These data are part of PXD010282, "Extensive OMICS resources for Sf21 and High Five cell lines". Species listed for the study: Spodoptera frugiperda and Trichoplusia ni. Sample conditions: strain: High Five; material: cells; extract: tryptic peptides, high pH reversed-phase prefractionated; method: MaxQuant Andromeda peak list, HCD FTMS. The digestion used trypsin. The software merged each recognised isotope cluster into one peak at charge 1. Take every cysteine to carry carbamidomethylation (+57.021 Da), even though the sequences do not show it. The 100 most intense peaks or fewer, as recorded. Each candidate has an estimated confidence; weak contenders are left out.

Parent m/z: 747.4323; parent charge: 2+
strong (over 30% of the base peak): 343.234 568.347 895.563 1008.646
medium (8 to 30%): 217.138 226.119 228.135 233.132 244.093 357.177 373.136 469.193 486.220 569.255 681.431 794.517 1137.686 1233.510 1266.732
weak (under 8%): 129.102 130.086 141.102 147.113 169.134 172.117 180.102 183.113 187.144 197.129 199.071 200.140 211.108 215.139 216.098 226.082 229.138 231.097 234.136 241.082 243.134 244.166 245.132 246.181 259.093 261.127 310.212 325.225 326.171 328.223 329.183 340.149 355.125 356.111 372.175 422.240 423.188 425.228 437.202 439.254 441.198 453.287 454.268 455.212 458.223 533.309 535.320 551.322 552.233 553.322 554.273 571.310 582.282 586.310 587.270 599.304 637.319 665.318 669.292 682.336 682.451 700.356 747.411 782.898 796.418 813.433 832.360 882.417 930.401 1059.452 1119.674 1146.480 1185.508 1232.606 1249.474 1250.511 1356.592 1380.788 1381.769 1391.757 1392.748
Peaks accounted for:
- 147.113: y1 +K
- 246.181: y2 +V
- 343.234: y3 +P
- 568.347: y5 +PQ
- 681.431: y6 +I
- 794.517: y7 +I
- 895.563: y8 +T
- 1008.646: y9 +I
- 1137.686: y10 +E
- 1266.732: y11 +E
- 228.135: b2 +IN
- 357.177: b3 +E
- 486.220: b4 +E
- 599.304: b5 +I
- 700.356: b6 +T
- 813.433: b7 +I
- 129.102: y1-18
- 130.086: y1-17
- 325.225: y3-18
- 454.268: y4-17
- 551.322: y5-17
- 1119.674: y10-18
- 211.108: b2-17
- 340.149: b3-17
- 469.193: b4-17
- 582.282: b5-17
- 682.336: b6-18
- 200.140: a2
- 329.183: a3
- 458.223: a4
- 571.310: a5
- 169.134: internal PV-28
- 187.144: internal IT-28
- 197.129: internal PV
- 215.139: internal IT
- 216.098: internal NE-28
- 226.082: internal NE-18
- 226.119: internal PQ
- 231.097: internal EE-28
- 241.082: internal EE-18
- 243.134: internal EI
- 244.093: internal NE
- 259.093: internal EE
- 310.212: internal ITI-18
- 328.223: internal ITI
- 355.125: internal NEE-18
- 372.175: internal EEI
- 373.136: internal NEE
- 422.240: internal PQPV
- 229.138: b2 iso1
Sequence: INEEITIIPQPVK
Assignment confidence: 99%
Formula: C68H116N16O21 | Calculated mass: 1492.8501 Da | Backbone bonds with an ion: 10 of 12 | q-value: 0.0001 | From protein: MOG interacting and ectopic P-granules protein 1 (LOC113495618, A0A7E5VPI2) | Location: 1046-1058 | Neutral mass: 1492.850 Da | Order not shown by the fragments: I1-N2, P9-Q10